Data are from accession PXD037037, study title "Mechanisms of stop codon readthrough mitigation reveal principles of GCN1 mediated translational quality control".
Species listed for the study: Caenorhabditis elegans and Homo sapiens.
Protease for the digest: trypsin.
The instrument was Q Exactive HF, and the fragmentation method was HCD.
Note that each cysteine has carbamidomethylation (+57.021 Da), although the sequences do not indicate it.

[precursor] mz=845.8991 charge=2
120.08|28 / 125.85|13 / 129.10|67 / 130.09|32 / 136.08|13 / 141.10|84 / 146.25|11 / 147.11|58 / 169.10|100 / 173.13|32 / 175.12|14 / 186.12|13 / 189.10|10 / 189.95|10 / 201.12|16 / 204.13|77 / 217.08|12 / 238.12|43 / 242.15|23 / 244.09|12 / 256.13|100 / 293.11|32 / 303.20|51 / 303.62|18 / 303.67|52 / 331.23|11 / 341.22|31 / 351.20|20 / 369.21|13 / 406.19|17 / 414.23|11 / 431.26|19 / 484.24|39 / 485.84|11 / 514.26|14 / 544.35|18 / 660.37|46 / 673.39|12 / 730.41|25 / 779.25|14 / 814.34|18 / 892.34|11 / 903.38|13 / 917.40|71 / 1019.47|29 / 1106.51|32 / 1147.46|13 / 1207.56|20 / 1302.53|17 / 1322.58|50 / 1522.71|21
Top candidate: PASIDTSCEGELQVGK - 0.99
Elemental formula: C69H115N19O28S | Calculated monoisotopic mass: 1689.7880 Da | Mass error: -2.6 ppm | Matched intensity: 71% | Bond coverage: 13 of 15 | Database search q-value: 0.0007 | Protein: ELL-associated factor 1 (EAF1, Q96JC9) | Location: 39-54 | Stretches of unproven order: P1-A2, C8-E9
Explained peaks:
120.08|28 ? / 125.85|13 ? / 129.10|67 y1-H2O / 130.09|32 y1-NH3 / 136.08|13 ? / 141.10|84 a2 / 146.25|11 ? / 147.11|58 y1 / 169.10|100 b2 / 173.13|32 int(SI-CO) / 175.12|14 ? / 186.12|13 y2-H2O / 189.10|10 ? / 189.95|10 ? / 201.12|16 int(SI) / 204.13|77 y2 / 217.08|12 int(DT) / 238.12|43 b3-H2O / 242.15|23 int(LQ) / 244.09|12 ? / 256.13|100 b3 / 293.11|32 ? / 303.20|51 y3 / 303.62|18 ? / 303.67|52 ? / 331.23|11 ? / 341.22|31 a4 / 351.20|20 b4-H2O / 369.21|13 b4 / 406.19|17 ? / 414.23|11 y4-NH3 / 431.26|19 y4 / 484.24|39 b5 / 485.84|11 ? / 514.26|14 ? / 544.35|18 y5 / 660.37|46 ? / 673.39|12 y6 / 730.41|25 y7 / 779.25|14 ? / 814.34|18 b8-H2O / 892.34|11 ? / 903.38|13 ? / 917.40|71 ? / 1019.47|29 y9 / 1106.51|32 y10 / 1147.46|13 b11 / 1207.56|20 y11 / 1302.53|17 ? / 1322.58|50 y12 / 1522.71|21 y14